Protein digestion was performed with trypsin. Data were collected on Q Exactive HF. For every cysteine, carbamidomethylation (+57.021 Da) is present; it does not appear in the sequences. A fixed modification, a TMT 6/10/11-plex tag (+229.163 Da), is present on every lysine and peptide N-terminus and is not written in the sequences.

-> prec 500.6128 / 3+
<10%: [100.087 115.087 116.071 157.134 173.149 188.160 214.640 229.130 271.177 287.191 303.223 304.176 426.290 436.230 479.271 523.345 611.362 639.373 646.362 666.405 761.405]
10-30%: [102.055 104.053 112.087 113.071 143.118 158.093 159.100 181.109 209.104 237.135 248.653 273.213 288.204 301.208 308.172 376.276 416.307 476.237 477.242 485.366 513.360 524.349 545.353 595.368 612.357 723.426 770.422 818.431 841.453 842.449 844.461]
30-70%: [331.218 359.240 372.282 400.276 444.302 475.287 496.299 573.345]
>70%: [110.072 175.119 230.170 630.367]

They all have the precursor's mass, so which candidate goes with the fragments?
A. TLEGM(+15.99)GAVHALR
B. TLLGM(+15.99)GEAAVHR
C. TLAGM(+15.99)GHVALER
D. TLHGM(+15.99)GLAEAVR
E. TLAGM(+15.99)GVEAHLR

Option A.

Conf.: confident
Explained peaks:
- 102.055: E immonium
- 104.053: M immonium
- 110.072: H immonium
- 112.087: R-NH3 immonium
- 158.093: y1-NH3
- 175.119: y1
- 181.109: HA-CO internal
- 209.104: HA internal
- 230.170: cleaved tag
- 237.135: VH internal
- 248.653: y4^2
- 271.177: y2-NH3
- 288.204: y2
- 303.223: a1
- 308.172: AVH internal
- 331.218: b1
- 359.240: y3
- 416.307: a2
- 426.290: b2-H2O
- 444.302: b2
- 479.271: y4-NH3
- 496.299: y4
- 545.353: a3
- 573.345: b3
- 595.368: y5
- 612.357: b4-H2O
- 630.367: b4
- 666.405: y6
- 723.426: y7
- 770.422: b6-CH4SO